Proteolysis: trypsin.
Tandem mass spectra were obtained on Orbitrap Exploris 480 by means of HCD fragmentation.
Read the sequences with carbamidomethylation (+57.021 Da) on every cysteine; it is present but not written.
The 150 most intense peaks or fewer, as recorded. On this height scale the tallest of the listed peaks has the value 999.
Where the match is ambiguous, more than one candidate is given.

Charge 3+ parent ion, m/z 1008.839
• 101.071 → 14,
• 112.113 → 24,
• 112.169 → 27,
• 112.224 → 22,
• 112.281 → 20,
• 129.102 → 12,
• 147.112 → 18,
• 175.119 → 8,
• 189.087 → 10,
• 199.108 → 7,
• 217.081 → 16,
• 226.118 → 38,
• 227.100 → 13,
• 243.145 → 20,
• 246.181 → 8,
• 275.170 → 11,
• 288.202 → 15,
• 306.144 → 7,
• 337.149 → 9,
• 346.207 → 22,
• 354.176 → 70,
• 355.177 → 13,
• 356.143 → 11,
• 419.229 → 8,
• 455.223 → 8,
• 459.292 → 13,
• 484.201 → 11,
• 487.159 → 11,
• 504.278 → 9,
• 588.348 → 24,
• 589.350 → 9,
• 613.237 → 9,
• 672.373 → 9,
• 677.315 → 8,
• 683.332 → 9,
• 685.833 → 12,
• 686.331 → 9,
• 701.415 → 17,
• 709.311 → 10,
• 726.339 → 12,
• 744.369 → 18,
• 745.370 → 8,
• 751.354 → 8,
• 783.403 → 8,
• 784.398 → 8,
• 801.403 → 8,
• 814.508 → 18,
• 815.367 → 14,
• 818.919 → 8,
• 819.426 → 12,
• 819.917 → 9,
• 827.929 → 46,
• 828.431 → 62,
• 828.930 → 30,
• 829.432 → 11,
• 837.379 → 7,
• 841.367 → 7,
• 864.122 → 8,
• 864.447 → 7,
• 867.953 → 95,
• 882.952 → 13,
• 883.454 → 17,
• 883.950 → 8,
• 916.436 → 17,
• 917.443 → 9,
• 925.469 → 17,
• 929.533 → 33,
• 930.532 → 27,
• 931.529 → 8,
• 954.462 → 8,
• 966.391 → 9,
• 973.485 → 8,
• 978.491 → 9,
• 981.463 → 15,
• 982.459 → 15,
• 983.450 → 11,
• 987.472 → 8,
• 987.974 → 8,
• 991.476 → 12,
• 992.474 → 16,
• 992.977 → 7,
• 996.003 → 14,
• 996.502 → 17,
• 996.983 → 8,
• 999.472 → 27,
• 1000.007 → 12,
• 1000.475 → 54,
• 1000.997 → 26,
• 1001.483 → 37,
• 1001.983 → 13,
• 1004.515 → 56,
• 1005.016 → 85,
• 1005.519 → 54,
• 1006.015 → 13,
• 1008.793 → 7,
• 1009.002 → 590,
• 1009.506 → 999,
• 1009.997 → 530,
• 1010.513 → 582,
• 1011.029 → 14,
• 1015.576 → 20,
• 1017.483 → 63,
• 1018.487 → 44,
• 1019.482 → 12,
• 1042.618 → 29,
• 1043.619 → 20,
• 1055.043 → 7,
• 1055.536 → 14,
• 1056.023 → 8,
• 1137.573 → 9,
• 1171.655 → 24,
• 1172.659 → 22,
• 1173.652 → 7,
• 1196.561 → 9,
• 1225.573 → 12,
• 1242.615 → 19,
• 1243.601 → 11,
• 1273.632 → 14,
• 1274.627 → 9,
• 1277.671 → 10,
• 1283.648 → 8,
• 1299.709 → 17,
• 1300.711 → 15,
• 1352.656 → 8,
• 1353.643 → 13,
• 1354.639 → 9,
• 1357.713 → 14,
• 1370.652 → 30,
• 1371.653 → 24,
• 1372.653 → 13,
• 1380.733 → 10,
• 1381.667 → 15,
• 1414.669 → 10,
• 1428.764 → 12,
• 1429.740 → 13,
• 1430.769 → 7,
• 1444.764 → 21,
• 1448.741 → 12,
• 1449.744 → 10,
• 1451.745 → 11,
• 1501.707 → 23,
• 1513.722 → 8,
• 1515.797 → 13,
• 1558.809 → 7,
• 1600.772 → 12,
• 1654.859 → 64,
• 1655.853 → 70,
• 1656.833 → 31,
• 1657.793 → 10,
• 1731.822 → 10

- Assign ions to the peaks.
  y1 at 147.11, y2 at 275.17, y3 at 346.21, y4 at 459.29, y6 at 701.42, y7 at 814.51, y8 at 929.53, y9 at 1042.62, y10 at 1171.66, y11 at 1299.71, y12 at 1428.76, y14 at 1654.86, y14++ at 827.93, y17++ at 1004.52, y18++ at 1055.04, b2 at 217.08, b8 at 916.44, b9 at 1017.48, b11 at 1242.62, b12 at 1370.65, b12++ at 685.83, y1-H2O at 129.10, y14-H2O++ at 818.92, y14-NH3++ at 819.43, y15-H2O++ at 882.95, y15-NH3++ at 883.45, y17-NH3++ at 996.00, b6-H2O at 683.33, b9-H2O at 999.47, b9-NH3 at 1000.48, b11-NH3 at 1225.57, b12-H2O at 1352.66, b12-NH3 at 1353.64, b12-NH3++ at 677.32, b17-NH3++ at 983.45, a2 at 189.09, int PQQ at 354.18, int PEE at 356.14, int TPQQ at 455.22, int QPEE at 484.20, int PQQPEE at 709.31, imm(Q) at 101.07, int PQQ 13C at 355.18, b12++ 13C at 686.33, y14++ 13C at 828.43, y14++ 13C2 at 828.93, y14++ 13C3 at 829.43, y15-NH3++ 13C at 883.95, b8 13C at 917.44, y8 13C at 930.53, y8 13C2 at 931.53, y17-NH3++ 13C at 996.50, b9-NH3 13C at 1001.48, y17++ 13C at 1005.02, y17++ 13C2 at 1005.52, y17++ 13C3 at 1006.02, b9 13C at 1018.49, b9 13C2 at 1019.48, y9 13C at 1043.62, y18++ 13C at 1055.54, y10 13C at 1172.66, y10 13C2 at 1173.65, y11 13C at 1300.71, b12-NH3 13C at 1354.64, b12 13C at 1371.65, b12 13C2 at 1372.65, y14 13C at 1655.85

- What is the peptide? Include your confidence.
  SEENKLNTTPQQPEEQEIDLIELAQK
Reliability: 99%

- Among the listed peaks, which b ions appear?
  b2, b8, b9, b11 and b12.

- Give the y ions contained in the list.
  y1, y2, y3, y4, y6, y7, y8, y9, y10, y11, y12, y14, y17 and y18.